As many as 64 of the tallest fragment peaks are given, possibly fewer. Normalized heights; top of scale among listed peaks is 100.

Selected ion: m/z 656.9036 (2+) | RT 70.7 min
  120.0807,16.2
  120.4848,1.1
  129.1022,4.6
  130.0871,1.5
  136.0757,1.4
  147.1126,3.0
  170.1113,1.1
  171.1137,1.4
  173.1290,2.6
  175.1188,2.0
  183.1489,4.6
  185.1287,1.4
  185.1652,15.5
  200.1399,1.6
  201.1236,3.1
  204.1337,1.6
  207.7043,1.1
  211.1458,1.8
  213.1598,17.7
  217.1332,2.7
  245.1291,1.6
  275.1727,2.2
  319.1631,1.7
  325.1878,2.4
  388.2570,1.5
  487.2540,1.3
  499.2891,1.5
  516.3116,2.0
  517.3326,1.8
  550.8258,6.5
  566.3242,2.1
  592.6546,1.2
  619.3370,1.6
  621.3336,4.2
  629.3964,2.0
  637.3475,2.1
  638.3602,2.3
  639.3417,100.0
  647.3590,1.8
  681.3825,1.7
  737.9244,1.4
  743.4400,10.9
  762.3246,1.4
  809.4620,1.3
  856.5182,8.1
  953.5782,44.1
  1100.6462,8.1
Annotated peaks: 120.0807 is Imm-F | 129.1022 is y1-H2O | 130.0871 is y1-NH3 | 147.1126 is y1 | 171.1137 is int LG | 183.1489 is int PL-CO | 185.1652 is a2 | 200.1399 is y2-H2O | 201.1236 is y2-NH3 | 211.1458 is int PL | 213.1598 is b2 | 217.1332 is int FP-CO | 245.1291 is int FP | 275.1727 is y3 | 325.1878 is int PLN | 388.2570 is y4 | 499.2891 is y5-NH3 | 516.3116 is y5 | 550.8258 is y10^2 | 629.3964 is y6 | 743.4400 is y7 | 856.5182 is y8 | 953.5782 is y9 | 1100.6462 is y10
Ranked matches:
- VLFPLNLQLGAK (prob. 99%)
Molecular formula: C63H105N15O15; Precursor mass error: +0.9 ppm; Cleavages seen: 9 of 11; Neutral mass: 1311.793 Da; Stretches of unproven order: V1-L2, G10-A11

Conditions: The sample analysed here came from Homo sapiens. Sample details: material: laser-microdissected glomeruli (FFPE kidney biopsy). Cleavage enzyme: trypsin.